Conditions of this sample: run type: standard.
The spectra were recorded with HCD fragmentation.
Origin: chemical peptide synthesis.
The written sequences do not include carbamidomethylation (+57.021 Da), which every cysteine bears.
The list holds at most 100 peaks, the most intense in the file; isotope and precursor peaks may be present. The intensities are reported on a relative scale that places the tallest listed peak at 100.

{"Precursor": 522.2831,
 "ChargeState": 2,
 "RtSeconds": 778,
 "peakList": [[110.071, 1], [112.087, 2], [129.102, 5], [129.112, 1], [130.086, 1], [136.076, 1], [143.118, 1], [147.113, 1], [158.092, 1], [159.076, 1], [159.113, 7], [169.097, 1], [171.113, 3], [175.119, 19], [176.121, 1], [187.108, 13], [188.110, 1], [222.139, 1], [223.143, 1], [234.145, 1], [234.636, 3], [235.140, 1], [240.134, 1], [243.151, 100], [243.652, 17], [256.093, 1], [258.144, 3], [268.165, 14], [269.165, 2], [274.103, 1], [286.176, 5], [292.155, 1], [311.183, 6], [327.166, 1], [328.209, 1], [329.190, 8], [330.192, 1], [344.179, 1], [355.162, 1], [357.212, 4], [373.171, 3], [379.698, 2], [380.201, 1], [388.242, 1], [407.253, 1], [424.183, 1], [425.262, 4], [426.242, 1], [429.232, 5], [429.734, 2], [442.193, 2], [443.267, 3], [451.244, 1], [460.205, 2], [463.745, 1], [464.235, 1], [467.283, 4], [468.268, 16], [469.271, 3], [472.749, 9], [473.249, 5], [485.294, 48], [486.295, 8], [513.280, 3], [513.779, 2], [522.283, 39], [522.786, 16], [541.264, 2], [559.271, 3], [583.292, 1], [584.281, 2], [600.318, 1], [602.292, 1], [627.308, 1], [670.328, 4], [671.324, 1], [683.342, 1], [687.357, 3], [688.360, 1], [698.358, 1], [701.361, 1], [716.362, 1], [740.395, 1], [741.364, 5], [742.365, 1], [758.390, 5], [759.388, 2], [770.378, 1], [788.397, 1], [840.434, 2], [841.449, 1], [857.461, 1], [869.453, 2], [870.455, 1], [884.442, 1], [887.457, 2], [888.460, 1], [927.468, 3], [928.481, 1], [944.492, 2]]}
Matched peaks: 112.087 = immonium R-NH3, 129.112 = immonium R, 143.118 = internal VA-CO, 158.092 = y1-NH3, 159.076 = internal AS, 159.113 = a2, 169.097 = b2-H2O, 171.113 = internal VA, 175.119 = y1, 176.121 = y1 iso1, 187.108 = b2, 188.110 = b2 iso1, 240.134 = internal SVA-H2O, 256.093 = internal ASD-H2O, 258.144 = internal SVA, 268.165 = b3-H2O, 274.103 = internal ASD, 286.176 = b3, 311.183 = internal PGR, 344.179 = y6++, 357.212 = b4, 373.171 = internal VASD, 379.698 = y7++, 380.201 = y7++ iso1, 388.242 = y3, 429.232 = y8++, 429.734 = y8++ iso1, 463.745 = y9-H2O++, 464.235 = y9-NH3++, 467.283 = y4-H2O, 468.268 = y4-NH3, 469.271 = y4-NH3 iso1, 472.749 = y9++, 473.249 = y9++ iso1, 485.294 = y4, 486.295 = y4 iso1, 513.280 = prec-H2O++, 513.779 = prec-H2O++ iso1, 522.283 = prec++, 522.786 = prec++ iso1, 541.264 = b6-H2O, 559.271 = b6, 583.292 = y5-NH3, 600.318 = y5, 670.328 = y6-NH3, 687.357 = y6, 688.360 = y6 iso1, 741.364 = y7-NH3, 742.365 = y7-NH3 iso1, 758.390 = y7, 759.388 = y7 iso1, 840.434 = y8-NH3, 841.449 = a9, 857.461 = y8, 869.453 = b9, 870.455 = b9 iso1, 927.468 = y9-NH3, 944.492 = y9
Putative peptide: VSVASDPGRR (confidence 99%)
Chemical formula: C42H74N16O15 | Monoisotopic mass: 1042.5520 Da | Error: -0.3 ppm